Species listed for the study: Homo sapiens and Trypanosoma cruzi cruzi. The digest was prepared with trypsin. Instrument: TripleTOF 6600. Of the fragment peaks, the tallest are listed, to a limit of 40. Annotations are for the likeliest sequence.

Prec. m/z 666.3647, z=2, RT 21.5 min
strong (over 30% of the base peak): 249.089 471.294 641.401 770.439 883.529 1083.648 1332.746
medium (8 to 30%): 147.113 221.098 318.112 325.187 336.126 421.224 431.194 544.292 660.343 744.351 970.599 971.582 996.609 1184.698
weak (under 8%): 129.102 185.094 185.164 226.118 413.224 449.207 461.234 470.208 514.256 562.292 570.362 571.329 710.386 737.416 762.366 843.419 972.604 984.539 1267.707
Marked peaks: 147.113 (y1 +K); 471.294 (y4 +PQV); 570.362 (y5 +V); 641.401 (y6 +A); 770.439 (y7 +E); 883.529 (y8 +L); 996.609 (y9 +I); 1083.648 (y10 +S); 1184.698 (y11 +T); 249.089 (b2 +M[Oxidation]T); 336.126 (b3 +S); 449.207 (b4 +I); 562.292 (b5 +L); 762.366 (b7 +EA); 129.102 (y1-H2O); 185.094 (b2-CH4SO); 318.112 (b3-H2O); 431.194 (b4-H2O); 744.351 (b7-H2O); 843.419 (b8-H2O); 221.098 (a2); 226.118 (int PQ); 325.187 (int VPQ)
Proposed peptide: M[Oxidation]TSILEAVPQVK
Posterior probability: 0.99
Modifications: oxidation on M1 | Precursor error: -1.3 ppm | Bonds covered: 9 of 11 | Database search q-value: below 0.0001 | From protein: GMP reductase 1 (GMPR, P36959) | Residues: 113-124 | Organism: Homo sapiens | Neutral mass: 1330.715 Da | Order taken from the database: P9-V11